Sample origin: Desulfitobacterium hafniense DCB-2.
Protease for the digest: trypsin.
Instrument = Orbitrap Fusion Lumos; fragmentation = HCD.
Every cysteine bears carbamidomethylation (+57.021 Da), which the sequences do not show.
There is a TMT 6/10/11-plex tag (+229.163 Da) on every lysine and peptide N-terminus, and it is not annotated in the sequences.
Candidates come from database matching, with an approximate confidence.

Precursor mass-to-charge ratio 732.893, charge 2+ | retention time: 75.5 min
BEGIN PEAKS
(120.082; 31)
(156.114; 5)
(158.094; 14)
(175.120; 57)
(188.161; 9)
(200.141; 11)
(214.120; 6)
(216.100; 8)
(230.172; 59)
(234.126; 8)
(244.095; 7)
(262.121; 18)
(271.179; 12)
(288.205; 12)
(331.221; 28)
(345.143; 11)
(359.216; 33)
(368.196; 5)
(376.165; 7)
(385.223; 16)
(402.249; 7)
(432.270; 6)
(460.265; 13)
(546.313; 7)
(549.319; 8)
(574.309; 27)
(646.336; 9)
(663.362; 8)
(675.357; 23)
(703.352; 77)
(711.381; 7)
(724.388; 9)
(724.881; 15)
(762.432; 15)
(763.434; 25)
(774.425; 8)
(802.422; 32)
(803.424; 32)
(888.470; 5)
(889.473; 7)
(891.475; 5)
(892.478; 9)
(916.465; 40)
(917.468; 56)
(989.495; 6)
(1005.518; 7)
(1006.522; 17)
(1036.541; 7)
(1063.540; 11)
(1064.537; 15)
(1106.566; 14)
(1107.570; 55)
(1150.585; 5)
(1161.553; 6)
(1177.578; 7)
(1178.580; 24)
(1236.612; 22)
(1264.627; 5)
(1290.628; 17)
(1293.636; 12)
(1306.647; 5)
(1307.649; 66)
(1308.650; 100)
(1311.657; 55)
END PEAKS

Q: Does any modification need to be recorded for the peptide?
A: No modification to report.

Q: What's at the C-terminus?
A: The residue is arginine (R).

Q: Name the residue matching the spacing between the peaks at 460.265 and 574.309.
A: Spacing 114.044 -> asparagine (N), residue mass 114.043.

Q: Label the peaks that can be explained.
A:
y1 +R 175.120
y2 +I 288.205
y3 +N 402.249
y4 +F 549.319
y5 +N 663.362
y6 +V 762.432
y7 +E 891.475
y8 +N 1005.518
y9 +T 1106.566
b1 +E 359.216
b2 +T 460.265
b3 +N 574.309
b4 +E 703.352
b5 +V 802.422
b6 +N 916.465
b7 +F 1063.540
b8 +N 1177.578
y1-NH3 158.094
y2-NH3 271.179
y3-NH3 385.223
y5-NH3 646.336
a1 331.221
a2 432.270
a3 546.313
a4 675.357
a5 774.425
a6 888.470
internal VN 214.120
internal TN 216.100
internal NF-CO 234.126
internal NE 244.095
internal NF 262.121
internal TNE 345.143
internal NFN 376.165
imm F 120.082
tag ion 230.172
b5 M+1 803.424
b7 M+1 1064.537

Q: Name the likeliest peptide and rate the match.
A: ETNEVNFNIR (confident, 99%)